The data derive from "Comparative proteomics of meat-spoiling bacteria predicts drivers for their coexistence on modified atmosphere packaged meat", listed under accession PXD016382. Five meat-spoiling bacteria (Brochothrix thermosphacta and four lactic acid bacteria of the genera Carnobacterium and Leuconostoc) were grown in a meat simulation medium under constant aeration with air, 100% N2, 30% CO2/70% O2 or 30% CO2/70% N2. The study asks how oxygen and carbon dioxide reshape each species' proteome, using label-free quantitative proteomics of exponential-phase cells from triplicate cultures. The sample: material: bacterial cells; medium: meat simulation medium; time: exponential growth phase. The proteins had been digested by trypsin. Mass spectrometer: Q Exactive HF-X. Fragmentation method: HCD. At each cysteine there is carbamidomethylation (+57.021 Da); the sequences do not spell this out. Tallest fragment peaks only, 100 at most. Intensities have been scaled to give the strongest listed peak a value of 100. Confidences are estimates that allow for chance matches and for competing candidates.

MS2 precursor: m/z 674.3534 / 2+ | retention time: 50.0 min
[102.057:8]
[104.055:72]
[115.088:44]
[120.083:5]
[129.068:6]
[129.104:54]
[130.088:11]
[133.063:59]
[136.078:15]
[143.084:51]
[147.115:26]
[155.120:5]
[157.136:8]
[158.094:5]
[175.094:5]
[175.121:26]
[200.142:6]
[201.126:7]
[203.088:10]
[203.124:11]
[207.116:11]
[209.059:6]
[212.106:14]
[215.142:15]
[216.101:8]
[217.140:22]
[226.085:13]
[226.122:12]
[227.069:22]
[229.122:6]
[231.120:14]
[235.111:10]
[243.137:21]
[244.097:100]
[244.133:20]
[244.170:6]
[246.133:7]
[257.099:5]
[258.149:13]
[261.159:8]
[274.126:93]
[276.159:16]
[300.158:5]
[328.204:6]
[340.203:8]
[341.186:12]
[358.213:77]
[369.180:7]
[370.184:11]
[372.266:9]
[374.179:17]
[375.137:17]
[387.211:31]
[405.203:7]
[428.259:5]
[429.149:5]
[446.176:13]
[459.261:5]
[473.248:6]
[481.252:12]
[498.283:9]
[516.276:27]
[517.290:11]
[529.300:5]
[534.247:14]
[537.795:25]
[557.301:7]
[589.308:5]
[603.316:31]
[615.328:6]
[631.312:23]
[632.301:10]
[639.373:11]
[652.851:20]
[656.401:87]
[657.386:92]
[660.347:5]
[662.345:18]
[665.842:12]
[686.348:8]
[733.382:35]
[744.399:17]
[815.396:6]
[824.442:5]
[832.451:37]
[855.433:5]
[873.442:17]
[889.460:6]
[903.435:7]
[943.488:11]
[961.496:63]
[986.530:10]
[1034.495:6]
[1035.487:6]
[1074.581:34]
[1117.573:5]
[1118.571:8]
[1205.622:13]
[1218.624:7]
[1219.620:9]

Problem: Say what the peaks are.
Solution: 147.115 (y1 +K), 276.159 (y2 +E), 405.203 (y3 +E), 534.247 (y4 +E), 662.345 (y5 +K), 733.382 (y6 +A), 832.451 (y7 +V), 961.496 (y8 +E), 481.252 (y8++), 1074.581 (y9 +I), 537.795 (y9++), 1205.622 (y10 +M), 603.316 (y10++), 143.084 (b1 +[+43.0058]-V), 274.126 (b2 +M), 387.211 (b3 +I), 615.328 (b5 +EV), 129.104 (y1-H2O), 130.088 (y1-NH3), 258.149 (y2-H2O), 115.088 (a1), 246.133 (a2), 665.842 (p-NH3++), 300.158 (int. EVA), 374.179 (int. MIE), 428.259 (int. EVAK), 473.248 (int. MIEV), 102.057 (imm. E), 104.055 (imm. M)

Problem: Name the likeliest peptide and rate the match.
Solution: [+43.0058]-VMIEVAKEEEK
Assignment confidence: very likely, 85%
Other candidates: other - long shot, 15%